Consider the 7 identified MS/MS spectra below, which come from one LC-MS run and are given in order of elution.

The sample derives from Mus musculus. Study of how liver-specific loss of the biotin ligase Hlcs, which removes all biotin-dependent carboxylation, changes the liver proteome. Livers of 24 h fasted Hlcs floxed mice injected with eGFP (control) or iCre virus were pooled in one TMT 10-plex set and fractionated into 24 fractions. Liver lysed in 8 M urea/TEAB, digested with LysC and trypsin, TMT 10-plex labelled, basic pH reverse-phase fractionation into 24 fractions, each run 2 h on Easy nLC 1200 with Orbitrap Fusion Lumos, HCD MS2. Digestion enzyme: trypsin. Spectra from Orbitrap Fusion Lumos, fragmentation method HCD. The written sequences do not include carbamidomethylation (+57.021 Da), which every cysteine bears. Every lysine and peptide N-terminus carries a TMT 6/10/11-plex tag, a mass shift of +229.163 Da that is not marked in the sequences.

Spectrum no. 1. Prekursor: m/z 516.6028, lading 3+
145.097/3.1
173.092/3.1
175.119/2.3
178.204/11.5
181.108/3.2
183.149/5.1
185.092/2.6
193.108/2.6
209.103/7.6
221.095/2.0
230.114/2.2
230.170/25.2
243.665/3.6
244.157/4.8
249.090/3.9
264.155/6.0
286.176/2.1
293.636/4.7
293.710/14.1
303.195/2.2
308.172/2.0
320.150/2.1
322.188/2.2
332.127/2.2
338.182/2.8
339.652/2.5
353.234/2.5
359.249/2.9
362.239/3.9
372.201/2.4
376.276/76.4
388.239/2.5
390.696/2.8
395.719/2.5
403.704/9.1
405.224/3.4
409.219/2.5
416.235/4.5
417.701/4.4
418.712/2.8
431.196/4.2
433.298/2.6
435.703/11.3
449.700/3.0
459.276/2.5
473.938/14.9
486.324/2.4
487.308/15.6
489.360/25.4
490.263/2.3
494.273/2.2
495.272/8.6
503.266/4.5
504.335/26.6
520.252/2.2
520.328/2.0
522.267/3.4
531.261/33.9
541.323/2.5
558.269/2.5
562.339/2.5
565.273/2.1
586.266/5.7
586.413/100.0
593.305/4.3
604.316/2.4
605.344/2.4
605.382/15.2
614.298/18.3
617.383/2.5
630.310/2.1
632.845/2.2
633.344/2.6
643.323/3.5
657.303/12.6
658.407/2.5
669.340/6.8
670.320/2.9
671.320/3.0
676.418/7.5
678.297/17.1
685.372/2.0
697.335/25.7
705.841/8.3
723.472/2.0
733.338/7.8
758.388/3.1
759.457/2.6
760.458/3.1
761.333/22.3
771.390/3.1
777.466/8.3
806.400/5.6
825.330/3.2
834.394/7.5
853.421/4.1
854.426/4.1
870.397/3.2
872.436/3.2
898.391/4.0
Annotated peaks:
ion	m/z
y1+ +K	376.276
y2+ +L	489.360
y3+ +P	586.413
y3++	293.710
y4+ +H	723.472
y4++	362.239
b2+ +GE	416.235
b3+ +D	531.261
b4+ +M[Oxidation]	678.297
b5+ +M[Oxidation]	825.330
y1-NH3+	359.249
b4-CH4SO+	614.298
b5-CH4SO+	761.333
b6-CH4SO+	898.391
a2+	388.239
a3+	503.266
precursor-CH4SO+++	495.272
whole tag	230.170
Candidate peptides:
1. GEDM[Oxidation]M[Oxidation]HPLK, high, 99%
Likely also present: GSETPGATPGSK/3 at m/z 516.29, with y3+ 520.328, b4+ 604.316, y4+ 617.383, b6+ 758.388

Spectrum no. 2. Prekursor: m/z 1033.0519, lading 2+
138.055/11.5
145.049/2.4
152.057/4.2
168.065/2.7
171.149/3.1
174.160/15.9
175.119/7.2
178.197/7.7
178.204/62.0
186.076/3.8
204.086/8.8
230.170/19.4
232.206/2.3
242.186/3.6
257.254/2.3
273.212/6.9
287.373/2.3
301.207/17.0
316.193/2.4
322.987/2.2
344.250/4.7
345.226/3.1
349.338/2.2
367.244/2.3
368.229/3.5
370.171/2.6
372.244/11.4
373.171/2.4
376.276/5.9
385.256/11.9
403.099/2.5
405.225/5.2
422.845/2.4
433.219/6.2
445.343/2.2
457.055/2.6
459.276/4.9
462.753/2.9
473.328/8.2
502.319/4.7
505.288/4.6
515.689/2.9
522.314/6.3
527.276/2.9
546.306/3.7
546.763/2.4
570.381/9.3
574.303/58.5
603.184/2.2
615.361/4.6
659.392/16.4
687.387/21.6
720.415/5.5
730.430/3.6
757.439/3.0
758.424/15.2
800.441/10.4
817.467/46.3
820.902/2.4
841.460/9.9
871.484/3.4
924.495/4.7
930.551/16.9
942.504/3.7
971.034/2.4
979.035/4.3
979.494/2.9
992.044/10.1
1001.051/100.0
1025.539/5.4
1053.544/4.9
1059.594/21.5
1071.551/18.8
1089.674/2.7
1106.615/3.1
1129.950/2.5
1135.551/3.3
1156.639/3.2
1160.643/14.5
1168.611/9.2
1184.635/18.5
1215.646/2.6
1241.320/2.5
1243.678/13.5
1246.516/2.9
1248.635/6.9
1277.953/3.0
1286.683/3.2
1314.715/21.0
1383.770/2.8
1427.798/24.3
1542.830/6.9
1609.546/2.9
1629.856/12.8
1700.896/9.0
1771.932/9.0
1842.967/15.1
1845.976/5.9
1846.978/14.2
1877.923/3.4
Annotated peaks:
ion	m/z
y1+ +R	175.119
y3+ +PI	385.256
y4+ +H	522.314
y6+ +PT	720.415
y7+ +P	817.467
y8+ +L	930.551
y9+ +E	1059.594
y10+ +T	1160.643
b1+ +A	301.207
b2+ +A	372.244
b3+ +S	459.276
b4+ +D	574.303
b5+ +I	687.387
b6+ +A	758.424
b9+ +M[Oxidation]TE	1135.551
b10+ +L	1248.635
y3-H2O+	367.244
y3-NH3+	368.229
y4-NH3+	505.288
y7-NH3+	800.441
y11-CH4SO+	1243.678
y12-CH4SO+	1314.715
y13-CH4SO+	1427.798
y14-CH4SO+	1542.830
y15-CH4SO+	1629.856
y16-CH4SO+	1700.896
b7-CH4SO+	841.460
b8-CH4SO+	942.504
b9-CH4SO+	1071.551
b10-CH4SO+	1184.635
a1+	273.212
a2+	344.250
a4+	546.306
a5+	659.392
a6+	730.430
precursor-CH4SO++	1001.051
internal PPTH	433.219
whole tag	230.170
Candidate peptides:
1. AASDIAM[Oxidation]TELPPTHPIR, high, 99%

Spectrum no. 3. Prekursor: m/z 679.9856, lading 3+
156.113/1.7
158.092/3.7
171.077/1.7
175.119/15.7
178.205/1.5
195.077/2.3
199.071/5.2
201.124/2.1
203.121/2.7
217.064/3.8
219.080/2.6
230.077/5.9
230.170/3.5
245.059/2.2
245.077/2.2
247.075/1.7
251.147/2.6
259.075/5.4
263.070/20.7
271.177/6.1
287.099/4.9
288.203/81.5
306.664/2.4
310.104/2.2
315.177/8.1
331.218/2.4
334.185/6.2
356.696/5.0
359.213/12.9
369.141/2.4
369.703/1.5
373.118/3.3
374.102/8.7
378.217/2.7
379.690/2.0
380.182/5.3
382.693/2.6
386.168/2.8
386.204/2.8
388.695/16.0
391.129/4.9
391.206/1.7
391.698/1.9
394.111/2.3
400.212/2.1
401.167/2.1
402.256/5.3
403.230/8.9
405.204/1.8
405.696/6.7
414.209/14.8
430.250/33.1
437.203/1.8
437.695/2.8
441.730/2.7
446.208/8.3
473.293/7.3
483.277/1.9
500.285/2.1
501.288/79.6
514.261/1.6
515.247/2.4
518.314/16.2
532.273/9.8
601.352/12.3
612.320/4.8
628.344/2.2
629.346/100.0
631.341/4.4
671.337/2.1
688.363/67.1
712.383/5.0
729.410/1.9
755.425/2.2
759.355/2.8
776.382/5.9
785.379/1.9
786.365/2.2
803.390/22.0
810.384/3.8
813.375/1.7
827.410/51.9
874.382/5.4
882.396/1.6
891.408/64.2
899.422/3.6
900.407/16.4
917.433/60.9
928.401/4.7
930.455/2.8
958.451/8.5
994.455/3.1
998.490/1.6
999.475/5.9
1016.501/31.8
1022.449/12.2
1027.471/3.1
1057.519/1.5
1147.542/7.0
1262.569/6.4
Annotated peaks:
ion	m/z
y1+ +R	175.119
y2+ +L	288.203
y3+ +D	403.230
y4+ +E	532.273
y5+ +V	631.341
y6+ +G	688.363
y7+ +D	803.390
y8+ +N	917.433
y9+ +V	1016.501
y10+ +M	1147.542
y11+ +D	1262.569
b1+ +E	359.213
b2+ +A	430.250
b3+ +A	501.288
b4+ +Q	629.346
b5+ +M[Oxidation]	776.382
b6+ +D	891.408
b7+ +M	1022.449
y1-NH3+	158.092
y2-NH3+	271.177
y3-NH3+	386.204
y4-H2O+	514.261
y4-NH3+	515.247
y6-NH3+	671.337
y7-H2O+	785.379
y7-NH3+	786.365
y8-H2O+	899.422
y8-NH3+	900.407
y9-H2O+	998.490
y9-NH3+	999.475
b3-H2O+	483.277
b4-NH3+	612.320
b5-CH4SO+	712.383
b5-NH3+	759.355
b6-CH4SO+	827.410
b6-NH3+	874.382
b7-CH4SO+	958.451
b8-CH4SO+	1057.519
a1+	331.218
a2+	402.256
a3+	473.293
a4+	601.352
a7+	994.455
internal DM-CO	219.080
internal ND	230.077
internal ED	245.077
internal DM	247.075
internal M[Oxidation]D	263.070
internal NDG	287.099
internal VNDG	386.168
internal QM[Oxidation]D	391.129
internal M[Oxidation]DM	394.111
internal DGVE	401.167
whole tag	230.170
Candidate peptides:
1. EAAQM[Oxidation]DMVNDGVEDLR, high, 99%

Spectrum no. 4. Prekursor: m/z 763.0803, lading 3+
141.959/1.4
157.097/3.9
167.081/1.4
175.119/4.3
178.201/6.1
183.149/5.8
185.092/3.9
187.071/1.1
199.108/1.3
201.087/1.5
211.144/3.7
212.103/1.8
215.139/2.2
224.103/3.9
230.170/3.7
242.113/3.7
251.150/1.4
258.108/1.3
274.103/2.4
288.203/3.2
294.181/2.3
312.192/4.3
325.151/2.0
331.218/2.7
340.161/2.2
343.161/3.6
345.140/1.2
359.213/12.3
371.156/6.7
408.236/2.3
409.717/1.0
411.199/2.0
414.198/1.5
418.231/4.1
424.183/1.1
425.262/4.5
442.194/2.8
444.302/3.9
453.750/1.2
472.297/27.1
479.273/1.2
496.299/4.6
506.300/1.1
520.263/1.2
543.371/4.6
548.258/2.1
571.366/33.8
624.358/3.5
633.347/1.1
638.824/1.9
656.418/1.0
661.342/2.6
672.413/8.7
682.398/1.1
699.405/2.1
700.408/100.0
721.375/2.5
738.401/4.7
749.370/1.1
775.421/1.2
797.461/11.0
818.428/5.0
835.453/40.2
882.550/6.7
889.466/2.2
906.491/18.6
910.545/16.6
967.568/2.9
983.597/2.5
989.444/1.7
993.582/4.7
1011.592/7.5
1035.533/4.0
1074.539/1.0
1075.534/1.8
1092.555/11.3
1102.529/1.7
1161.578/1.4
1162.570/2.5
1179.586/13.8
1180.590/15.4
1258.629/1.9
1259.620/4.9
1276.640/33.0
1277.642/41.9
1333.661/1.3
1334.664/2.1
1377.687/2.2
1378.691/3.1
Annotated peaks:
ion	m/z
y1+ +R	175.119
y2+ +L	288.203
y3+ +H	425.262
y4+ +A	496.299
y5+ +Q	624.358
y6+ +N	738.401
y7+ +P	835.453
y7++	418.231
y8+ +A	906.491
y8++	453.750
y9+ +E	1035.533
y10+ +G	1092.555
y11+ +S	1179.586
y12+ +P	1276.640
y12++	638.824
y13+ +T	1377.687
b1+ +E	359.213
b2+ +L	472.297
b3+ +V	571.366
b4+ +E	700.408
b5+ +P	797.461
b6+ +L	910.545
b7+ +T	1011.592
y3-NH3+	408.236
y4-NH3+	479.273
y6-NH3+	721.375
y7-NH3+	818.428
y7-NH3++	409.717
y8-NH3+	889.466
y10-H2O+	1074.539
y10-NH3+	1075.534
y11-H2O+	1161.578
y11-NH3+	1162.570
y12-H2O+	1258.629
y12-NH3+	1259.620
b4-H2O+	682.398
b7-H2O+	993.582
a1+	331.218
a2+	444.302
a3+	543.371
a4+	672.413
a6+	882.550
a7+	983.597
internal PS-CO	157.097
internal PS-H2O	167.081
internal PL-CO	183.149
internal PS	185.092
internal GE	187.071
internal TP	199.108
internal EA	201.087
internal PL	211.144
internal PN	212.103
internal LT	215.139
internal PSG-H2O	224.103
internal PSG	242.113
internal HL	251.150
internal GEA	258.108
internal SGE	274.103
internal PLT-H2O	294.181
internal PLT	312.192
internal PNQ	340.161
internal TPSG	343.161
internal SGEA	345.140
internal PSGE	371.156
internal APNQ	411.199
internal PSGEA	442.194
internal PNQAH	548.258
internal PNQAHL	661.342
whole tag	230.170
y11+ iso1	1180.590
y12+ iso1	1277.642
y13+ iso1	1378.691
Candidate peptides:
1. ELVEPLTPSGEAPNQAHLR, high, 99%

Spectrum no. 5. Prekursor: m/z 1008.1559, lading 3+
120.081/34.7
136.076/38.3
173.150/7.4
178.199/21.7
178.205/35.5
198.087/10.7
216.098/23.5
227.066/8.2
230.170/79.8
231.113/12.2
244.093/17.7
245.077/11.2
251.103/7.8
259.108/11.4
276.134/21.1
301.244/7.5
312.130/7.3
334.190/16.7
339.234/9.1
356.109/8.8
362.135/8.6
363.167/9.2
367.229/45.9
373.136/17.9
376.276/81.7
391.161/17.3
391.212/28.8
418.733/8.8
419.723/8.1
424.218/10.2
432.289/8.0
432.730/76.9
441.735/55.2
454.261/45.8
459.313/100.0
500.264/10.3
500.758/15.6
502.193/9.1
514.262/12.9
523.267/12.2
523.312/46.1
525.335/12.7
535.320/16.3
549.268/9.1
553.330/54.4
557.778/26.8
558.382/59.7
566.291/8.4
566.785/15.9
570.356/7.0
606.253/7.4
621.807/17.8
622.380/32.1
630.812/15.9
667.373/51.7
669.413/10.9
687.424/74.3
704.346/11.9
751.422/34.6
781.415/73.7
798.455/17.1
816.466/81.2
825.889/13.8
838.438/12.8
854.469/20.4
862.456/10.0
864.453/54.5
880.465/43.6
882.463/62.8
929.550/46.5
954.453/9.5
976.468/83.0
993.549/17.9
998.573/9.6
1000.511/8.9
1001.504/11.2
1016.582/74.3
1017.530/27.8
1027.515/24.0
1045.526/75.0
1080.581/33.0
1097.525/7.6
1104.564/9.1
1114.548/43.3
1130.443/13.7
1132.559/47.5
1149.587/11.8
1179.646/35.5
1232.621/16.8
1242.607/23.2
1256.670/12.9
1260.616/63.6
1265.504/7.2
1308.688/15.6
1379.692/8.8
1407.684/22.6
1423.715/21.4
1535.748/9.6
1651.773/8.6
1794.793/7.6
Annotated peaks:
ion	m/z
y1+ +K	376.276
y2+ +M[Oxidation]	523.312
y3+ +V	622.380
y4+ +E	751.422
y5+ +E	880.465
y6+ +L	993.549
y7+ +S	1080.581
b1+ +H	367.229
b2+ +S	454.261
b3+ +V	553.330
b4+ +N	667.373
b4++	334.190
b5+ +N	781.415
b5++	391.212
b6+ +T	882.463
b6++	441.735
b7+ +Y	1045.526
b7++	523.267
b8+ +S	1132.559
b8++	566.785
b9+ +Q	1260.616
b9++	630.812
b10+ +F	1407.684
b10++	704.346
b11+ +Q	1535.748
b12++ +D	825.889
y2-CH4SO+	459.313
y3-CH4SO+	558.382
y4-CH4SO+	687.424
y5-CH4SO+	816.466
y5-H2O+	862.456
y6-CH4SO+	929.550
y7-CH4SO+	1016.582
y8-CH4SO+	1179.646
y9-CH4SO+	1308.688
y10-CH4SO+	1423.715
b3-H2O+	535.320
b6-H2O+	864.453
b6-H2O++	432.730
b7-H2O+	1027.515
b7-H2O++	514.262
b8-H2O+	1114.548
b8-H2O++	557.778
b9-H2O+	1242.607
b9-H2O++	621.807
a1+	339.234
a3+	525.335
a6+	854.469
a7+	1017.530
a8+	1104.564
a9+	1232.621
a10+	1379.692
internal NT-H2O	198.087
internal NT	216.098
internal DE-H2O	227.066
internal QD	244.093
internal DE	245.077
internal YS	251.103
internal QF	276.134
internal SQF	363.167
internal QDE	373.136
internal FQD	391.161
imm F	120.081
imm Y	136.076
whole tag	230.170
Candidate peptides:
1. HSVNNTYSQFQDEYSLEEVM[Oxidation]K, high, 99%

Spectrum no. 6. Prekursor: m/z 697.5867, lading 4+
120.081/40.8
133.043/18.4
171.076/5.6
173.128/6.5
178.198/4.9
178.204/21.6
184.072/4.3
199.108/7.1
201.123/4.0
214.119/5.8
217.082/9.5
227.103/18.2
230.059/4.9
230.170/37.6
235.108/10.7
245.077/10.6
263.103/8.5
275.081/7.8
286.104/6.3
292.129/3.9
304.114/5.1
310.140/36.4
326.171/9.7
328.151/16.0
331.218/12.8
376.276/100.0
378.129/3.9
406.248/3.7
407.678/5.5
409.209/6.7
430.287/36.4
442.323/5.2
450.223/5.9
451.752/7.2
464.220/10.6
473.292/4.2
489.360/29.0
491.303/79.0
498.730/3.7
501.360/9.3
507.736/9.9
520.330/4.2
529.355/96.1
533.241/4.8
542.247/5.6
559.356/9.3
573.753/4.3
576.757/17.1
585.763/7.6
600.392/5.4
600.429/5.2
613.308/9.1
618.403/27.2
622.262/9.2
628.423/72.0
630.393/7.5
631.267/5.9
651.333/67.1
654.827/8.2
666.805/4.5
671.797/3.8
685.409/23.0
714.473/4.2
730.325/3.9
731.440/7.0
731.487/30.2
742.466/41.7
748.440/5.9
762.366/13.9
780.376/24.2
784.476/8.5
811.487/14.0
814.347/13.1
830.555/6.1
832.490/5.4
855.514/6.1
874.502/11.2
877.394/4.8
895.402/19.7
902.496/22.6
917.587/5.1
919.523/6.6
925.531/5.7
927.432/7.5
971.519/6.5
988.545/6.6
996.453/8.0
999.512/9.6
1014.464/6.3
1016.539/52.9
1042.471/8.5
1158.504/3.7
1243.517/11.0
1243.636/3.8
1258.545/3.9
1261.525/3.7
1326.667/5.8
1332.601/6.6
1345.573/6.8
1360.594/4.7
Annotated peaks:
ion	m/z
y1+ +K	376.276
y2+ +D	491.303
y3+ +C	651.333
y3++	326.171
y4+ +E	780.376
y5+ +D	895.402
y6+ +F	1042.471
y8+ +TD	1258.545
y9+ +S	1345.573
b1+ +T	331.218
b2+ +V	430.287
b3+ +V	529.355
b4+ +V	628.423
b5+ +N	742.466
b6+ +C	902.496
b7+ +N	1016.539
y2-H2O+	473.292
y4-H2O+	762.366
y5-H2O+	877.394
b7-NH3+	999.512
b10-NH3+	1326.667
a3+	501.360
a4+	600.429
a5+	714.473
a6+	874.502
a7+	988.545
internal TV-CO	173.128
internal PE-CO	199.108
internal TV	201.123
internal VN	214.119
internal TD	217.082
internal PE	227.103
internal DF-CO	235.108
internal DE	245.077
internal DF	263.103
internal NC	275.081
internal STD-H2O	286.104
internal STD	304.114
internal PET-H2O	310.140
internal PET	328.151
internal DFD	378.129
imm F	120.081
imm C(cam)	133.043
whole tag	230.170
Candidate peptides:
1. TVVVNCNPETVSTDFDECDK, high, 99%

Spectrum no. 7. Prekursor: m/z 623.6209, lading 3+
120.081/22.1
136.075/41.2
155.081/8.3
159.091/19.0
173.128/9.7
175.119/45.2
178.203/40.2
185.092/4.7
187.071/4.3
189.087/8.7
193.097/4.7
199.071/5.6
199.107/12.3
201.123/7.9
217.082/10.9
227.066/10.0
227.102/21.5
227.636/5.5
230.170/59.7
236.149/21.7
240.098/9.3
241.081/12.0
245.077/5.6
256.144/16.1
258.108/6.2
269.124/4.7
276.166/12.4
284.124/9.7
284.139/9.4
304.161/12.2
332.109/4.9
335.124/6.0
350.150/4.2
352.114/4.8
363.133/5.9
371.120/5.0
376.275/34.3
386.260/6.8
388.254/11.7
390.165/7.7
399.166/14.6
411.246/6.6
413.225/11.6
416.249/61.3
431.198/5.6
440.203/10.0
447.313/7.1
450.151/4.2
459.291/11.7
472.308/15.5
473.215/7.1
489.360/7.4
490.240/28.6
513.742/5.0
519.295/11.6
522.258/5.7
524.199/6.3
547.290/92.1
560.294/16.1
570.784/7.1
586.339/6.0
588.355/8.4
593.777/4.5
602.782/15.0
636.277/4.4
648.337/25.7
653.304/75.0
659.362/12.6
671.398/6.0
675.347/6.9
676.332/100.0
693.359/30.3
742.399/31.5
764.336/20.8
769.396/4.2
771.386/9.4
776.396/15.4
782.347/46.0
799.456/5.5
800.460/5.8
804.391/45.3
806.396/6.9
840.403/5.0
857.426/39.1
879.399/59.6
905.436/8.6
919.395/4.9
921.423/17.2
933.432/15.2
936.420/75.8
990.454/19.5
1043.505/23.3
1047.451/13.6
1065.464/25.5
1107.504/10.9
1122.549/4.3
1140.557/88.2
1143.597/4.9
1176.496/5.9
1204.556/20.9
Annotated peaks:
ion	m/z
y1+ +R	175.119
y2+ +E	304.161
y3+ +W	490.240
y4+ +Y	653.304
y5+ +E	782.347
y6+ +P	879.399
y6++	440.203
y7+ +G	936.420
y8+ +E	1065.464
b1+ +W	416.249
b2+ +M	547.290
b3+ +E	676.332
b4+ +Q	804.391
b5+ +E	933.432
b6+ +G	990.454
y3-NH3+	473.215
y4-NH3+	636.277
y5-H2O+	764.336
y6-H2O++	431.198
y7-NH3+	919.395
y8-H2O+	1047.451
y9-NH3+	1176.496
a1+	388.254
a2+	519.295
a3+	648.337
a4+	776.396
a5+	905.436
internal GP	155.081
internal EG	187.071
internal PE-CO	199.107
internal PE	227.102
internal EQ-H2O	240.098
internal EQ	258.108
internal EGP	284.124
internal YW	350.150
internal PEY	390.165
imm Y	136.075
imm W	159.091
whole tag	230.170
Candidate peptides:
1. WMEQEGPEYWER, high, 99%